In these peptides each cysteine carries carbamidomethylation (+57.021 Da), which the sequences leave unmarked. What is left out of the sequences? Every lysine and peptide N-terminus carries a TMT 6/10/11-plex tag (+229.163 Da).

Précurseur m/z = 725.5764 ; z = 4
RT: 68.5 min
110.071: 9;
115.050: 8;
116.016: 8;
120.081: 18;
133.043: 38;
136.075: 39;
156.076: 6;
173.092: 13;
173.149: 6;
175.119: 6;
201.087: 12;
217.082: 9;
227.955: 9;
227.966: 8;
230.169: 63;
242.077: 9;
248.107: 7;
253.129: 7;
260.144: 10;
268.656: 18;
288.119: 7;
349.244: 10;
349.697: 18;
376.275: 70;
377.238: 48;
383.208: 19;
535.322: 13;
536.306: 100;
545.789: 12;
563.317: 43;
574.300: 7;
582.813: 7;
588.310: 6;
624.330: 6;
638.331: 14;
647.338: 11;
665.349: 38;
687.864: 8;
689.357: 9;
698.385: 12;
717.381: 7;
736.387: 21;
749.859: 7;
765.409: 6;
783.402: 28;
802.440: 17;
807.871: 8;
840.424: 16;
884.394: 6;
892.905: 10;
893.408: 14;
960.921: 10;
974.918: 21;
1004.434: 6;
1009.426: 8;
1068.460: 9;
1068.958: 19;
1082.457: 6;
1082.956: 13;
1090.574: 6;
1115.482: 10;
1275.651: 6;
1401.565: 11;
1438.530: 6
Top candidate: FWYGGCDGNDNRFESEAECK (99%)
Calculated mass: 2898.2743 Da | Error: +0.7 ppm | Order not shown by the fragments: Y3-G4, C6-D7, G8-D10, N11-E16
Fragment assignments: 376.275 y1 | 536.306 y2 | 268.656 y2++ | 665.349 y3 | 736.387 y4 | 749.859 y10++ | 892.905 y13++ | 377.238 b1 | 563.317 b2 | 783.402 b4 | 840.424 b5 | 1115.482 b7 | 1401.565 b10 | 1082.457 b16++ | 260.144 y2-NH3++ | 647.338 y3-H2O | 884.394 y13-NH3++ | 1009.426 b15-NH3++ | 349.244 a1 | 535.322 a2 | 698.385 a3 | 115.050 internal GG | 173.092 internal EA-CO | 201.087 internal EA | 217.082 internal ES | 288.119 internal SEA | 120.081 Imm-F | 133.043 Imm-C(cam) | 136.075 Imm-Y | 230.169 intact tag | 893.408 y13++ M+1 | 1082.956 b16++ M+1

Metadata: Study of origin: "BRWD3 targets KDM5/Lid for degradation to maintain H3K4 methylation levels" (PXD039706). The sample is from Drosophila melanogaster. Experimental condition: material: embryos; time: 18-24 h after egg laying; extract: anti-HA immunoprecipitation; mixed conditions: BRWD3-HA IP and Oregon-R control IP, 3 replicates each. Enzyme: trypsin. Mass spectrometer Orbitrap Fusion, fragmentation HCD.